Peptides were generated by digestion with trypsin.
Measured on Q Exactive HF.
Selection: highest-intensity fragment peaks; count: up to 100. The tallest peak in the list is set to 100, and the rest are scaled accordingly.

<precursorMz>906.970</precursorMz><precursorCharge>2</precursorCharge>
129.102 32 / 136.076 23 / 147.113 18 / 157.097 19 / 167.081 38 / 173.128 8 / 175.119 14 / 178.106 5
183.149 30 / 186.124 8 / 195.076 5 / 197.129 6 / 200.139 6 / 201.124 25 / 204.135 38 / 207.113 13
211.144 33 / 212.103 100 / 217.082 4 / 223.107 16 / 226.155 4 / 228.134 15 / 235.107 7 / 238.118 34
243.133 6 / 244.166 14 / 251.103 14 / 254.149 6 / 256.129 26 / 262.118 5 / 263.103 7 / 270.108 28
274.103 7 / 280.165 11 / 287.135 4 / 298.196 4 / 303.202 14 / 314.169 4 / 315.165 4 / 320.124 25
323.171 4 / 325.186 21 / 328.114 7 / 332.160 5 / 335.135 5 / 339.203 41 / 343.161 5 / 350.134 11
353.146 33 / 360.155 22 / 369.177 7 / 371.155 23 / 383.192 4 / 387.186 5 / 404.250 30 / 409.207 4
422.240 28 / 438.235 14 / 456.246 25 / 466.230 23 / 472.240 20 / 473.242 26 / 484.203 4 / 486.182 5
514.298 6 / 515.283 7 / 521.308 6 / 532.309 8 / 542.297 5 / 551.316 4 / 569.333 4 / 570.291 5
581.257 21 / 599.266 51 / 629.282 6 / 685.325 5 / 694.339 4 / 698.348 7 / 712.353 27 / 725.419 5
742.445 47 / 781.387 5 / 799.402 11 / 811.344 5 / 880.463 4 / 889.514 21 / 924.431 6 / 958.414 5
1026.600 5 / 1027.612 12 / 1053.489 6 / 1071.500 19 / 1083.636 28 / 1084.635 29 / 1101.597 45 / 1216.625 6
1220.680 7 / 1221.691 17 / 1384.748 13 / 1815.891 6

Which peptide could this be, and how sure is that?
1) LPDGTLDPDFPLQTVGK	0.99

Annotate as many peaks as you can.
147.113 y1 +K; 204.135 y2 +G; 303.202 y3 +V; 404.250 y4 +T; 532.309 y5 +Q; 742.445 y7 +PL; 889.514 y8 +F; 1101.597 y10 +PD; 1216.625 y11 +D; 211.144 b2 +LP; 383.192 b4 +DG; 712.353 b7 +TLD; 924.431 b9 +PD; 1071.500 b10 +F; 129.102 y1-H2O; 186.124 y2-H2O; 514.298 y5-H2O; 515.283 y5-NH3; 725.419 y7-NH3; 542.297 y10-H2O^2+; 466.230 b5-H2O; 694.339 b7-H2O; 1053.489 b10-H2O; 183.149 a2; 270.108 PDG internal; 274.103 DGT internal; 328.114 DPD internal; 339.203 PLQ internal; 360.155 PDF internal; 371.155 PDGT internal; 387.186 DGTL internal; 473.242 DFPL internal; 570.291 PDFPL internal; 599.266 PDGTLD internal; 698.348 PDFPLQ internal

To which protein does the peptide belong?
Glutamate 5-kinase (PRO1, P32264), residues 368 to 384.

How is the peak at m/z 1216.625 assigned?
The ion y11 accounts for m/z 1216.625: the last 11 residues (DPDFPLQTVGK), charge 1+.

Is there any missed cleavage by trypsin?
No missed sites.

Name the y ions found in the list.
y1, y2, y3, y4, y5, y7, y8, y10 and y11.